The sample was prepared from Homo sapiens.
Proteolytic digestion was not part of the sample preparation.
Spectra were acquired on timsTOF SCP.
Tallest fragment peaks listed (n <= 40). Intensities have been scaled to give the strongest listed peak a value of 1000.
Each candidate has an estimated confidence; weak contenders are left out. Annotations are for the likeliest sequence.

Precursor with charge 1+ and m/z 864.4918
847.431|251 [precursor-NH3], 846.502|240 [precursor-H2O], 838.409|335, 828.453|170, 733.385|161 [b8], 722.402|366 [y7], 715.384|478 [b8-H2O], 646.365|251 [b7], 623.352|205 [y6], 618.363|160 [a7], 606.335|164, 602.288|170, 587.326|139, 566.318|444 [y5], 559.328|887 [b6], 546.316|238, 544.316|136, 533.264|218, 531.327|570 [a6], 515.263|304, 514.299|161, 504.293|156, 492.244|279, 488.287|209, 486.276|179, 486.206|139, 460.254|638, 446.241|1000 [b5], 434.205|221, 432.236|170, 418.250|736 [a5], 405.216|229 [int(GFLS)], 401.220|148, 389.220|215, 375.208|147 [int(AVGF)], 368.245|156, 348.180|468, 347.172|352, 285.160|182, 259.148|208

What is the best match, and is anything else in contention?
AAVGFLSSL (confidence 99%)

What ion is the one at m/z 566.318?
For m/z 566.318, the assignment is y5: the last 5 residues (FLSSL), charge 1+.

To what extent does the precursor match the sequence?
The mass error is +10.7 ppm, as the calculated m/z is 864.4825.

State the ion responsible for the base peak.
m/z 446.241 is due to b5, that is, the first 5 residues (AAVGF), charge 1+.

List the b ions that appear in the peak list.
b5, b6, b7 and b8.